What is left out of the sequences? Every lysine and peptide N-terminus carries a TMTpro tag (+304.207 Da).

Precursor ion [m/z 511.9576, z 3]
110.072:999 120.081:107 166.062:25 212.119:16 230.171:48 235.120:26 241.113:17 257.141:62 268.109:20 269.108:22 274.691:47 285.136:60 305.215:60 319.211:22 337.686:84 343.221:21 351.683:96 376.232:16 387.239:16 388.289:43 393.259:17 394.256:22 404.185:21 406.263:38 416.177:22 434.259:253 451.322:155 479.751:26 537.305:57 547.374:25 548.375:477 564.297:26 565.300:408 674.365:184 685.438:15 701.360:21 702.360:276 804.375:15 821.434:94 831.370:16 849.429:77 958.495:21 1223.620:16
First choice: EMHFHPK [high]
Modifications: only the fixed ones
Elemental formula: C58[13C]14H110N14[15N]4O16S
Theoretical neutral mass: 1532.8419 Da
Matched intensity: 87%
Bond coverage: 6 of 6
Neutral mass: 1532.851 Da
Assignments:
110.072 999 imm H
120.081 107 imm F
166.062 25 ?
212.119 16 ?
230.171 48 ?
235.120 26 internal HP
241.113 17 internal MH-CO
257.141 62 internal HF-CO
268.109 20 ?
269.108 22 internal MH
274.691 47 y2++
285.136 60 internal HF
305.215 60 tag ion
319.211 22 ?
337.686 84 ?
343.221 21 y3++
351.683 96 b3++
376.232 16 ?
387.239 16 ?
388.289 43 ?
393.259 17 ?
394.256 22 ?
404.185 21 ?
406.263 38 a1
416.177 22 internal MHF
434.259 253 b1
451.322 155 y1
479.751 26 ?
537.305 57 a2
547.374 25 ?
548.375 477 y2
564.297 26 ?
565.300 408 b2
674.365 184 a3
685.438 15 y3
701.360 21 ?
702.360 276 b3
804.375 15 ?
821.434 94 a4
831.370 16 ?
849.429 77 b4
958.495 21 ?
1223.620 16 ?

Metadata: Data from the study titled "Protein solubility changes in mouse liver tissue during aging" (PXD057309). The biological material was derived from Mus musculus. Proteolysis was carried out with trypsin. Spectra were recorded on Orbitrap Exploris 480 using HCD fragmentation.